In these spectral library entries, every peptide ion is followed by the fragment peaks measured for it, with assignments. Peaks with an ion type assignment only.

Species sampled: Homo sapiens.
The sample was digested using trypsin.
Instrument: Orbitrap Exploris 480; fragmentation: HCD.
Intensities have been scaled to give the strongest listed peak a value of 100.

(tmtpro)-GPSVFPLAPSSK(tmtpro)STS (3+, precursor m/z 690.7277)
120.081 78 immonium F
157.097 5 internal PS-CO
183.149 25 internal PL-CO
185.092 6 internal PS
189.087 3 y2-H2O
211.144 24 internal PL
282.181 13 internal PLA
305.214 15 intact tag
362.235 7 b1
499.277 17 y7 2+
518.326 3 a3
520.341 2 internal SK(tmtpro)
528.309 7 b3-H2O
534.795 4 y8 2+
546.320 16 b3
607.372 3 internal SSK(tmtpro)
617.393 15 a4
627.378 9 b4-H2O
645.388 80 b4
704.425 6 internal PSSK(tmtpro)
726.430 6 y4
764.461 11 a5
791.455 5 internal PSSK(tmtpro)S
792.456 100 b5
813.462 12 y5
892.503 4 internal PSSK(tmtpro)ST
900.494 10 y6
974.597 3 a7
979.534 4 y7-H2O
997.548 52 y7
1002.593 7 b7
1068.582 6 y8
1073.631 5 b8
Certainty: 0.99

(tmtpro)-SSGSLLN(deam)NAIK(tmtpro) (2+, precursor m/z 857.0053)
305.214 45 intact tag
392.245 29 b1
451.319 100 y1
479.278 14 b2
536.299 8 b3
564.402 29 y2
595.336 7 a4
623.330 41 b4
635.440 23 y3
708.421 13 a5
718.402 6 b5-H2O
736.414 62 b5
749.482 81 y4
848.498 15 precursor-NH3 2+
849.497 59 b6
864.509 59 y5
964.526 59 b7
977.596 11 y6
1078.564 15 b8
1079.574 17 b8 M+1
1149.605 15 b9
1150.608 20 b9 M+1
1262.683 16 b10
1263.693 23 b10 M+1
Certainty: 0.99

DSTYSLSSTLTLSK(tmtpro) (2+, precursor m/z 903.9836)
136.075 55 immonium Y
173.128 10 internal SL-CO
201.123 14 internal SL
203.066 6 b2
215.138 7 internal TL
237.123 8 internal TY-CO
251.102 10 internal YS
265.117 5 internal TY
270.144 6 internal SLS-H2O
286.103 53 b3-H2O
288.155 9 internal SLS
304.114 9 b3
305.214 26 intact tag
334.139 17 internal STY-H2O
352.149 6 internal STY
439.181 5 internal STYS
449.165 13 b4-H2O
451.319 64 y1
536.197 11 b5-H2O
538.350 100 y2
554.208 9 b5
649.283 5 b6-H2O
651.434 56 y3
734.473 7 y4-H2O
736.313 7 b7-H2O
752.482 88 y4
754.325 5 b7
865.565 44 y5
966.614 33 y6
1053.644 48 y7
1122.667 6 y8-H2O
1140.678 49 y8
1253.760 8 y9
1340.793 13 y10
Certainty: 0.99